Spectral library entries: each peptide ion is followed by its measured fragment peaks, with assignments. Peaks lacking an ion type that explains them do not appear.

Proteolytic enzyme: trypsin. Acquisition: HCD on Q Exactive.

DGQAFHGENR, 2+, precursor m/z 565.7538
101.072	67	immonium Q
102.056	40	immonium E
110.072	100	immonium H
112.088	12	immonium R-17
120.081	15	immonium F
145.061	9	a2
158.093	10	y1-17
173.056	25	b2
175.119	49	y1
186.088	18	internal GQ
195.088	7	internal HG
272.136	14	y2-17
283.104	11	b3-18
289.163	38	y2
301.115	53	b3
306.647	41	y5(2+)
372.151	25	b4
380.181	9	y6(2+)
415.700	13	y7(2+)
418.205	7	y3
471.216	15	y8-17(2+)
475.227	71	y4
508.238	17	y9(2+)
612.286	80	y5
759.354	50	y6
830.391	45	y7
Assignment confidence: confident, 99%

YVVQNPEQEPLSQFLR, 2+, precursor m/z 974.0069
101.072	18	immonium Q
120.081	7	immonium F
136.076	38	immonium Y
175.120	10	y1
228.135	31	internal VQ
235.145	48	a2
243.111	15	internal QN
263.139	65	b2
342.177	21	internal VQN
355.162	6	internal PEQ
362.207	6	b3
587.278	6	b5-17
604.306	8	b5
650.363	10	y5
860.499	67	y7
989.525	18	y8
1117.587	21	y9
1343.697	100	y11
1457.718	11	y12
Assignment confidence: confident, 99%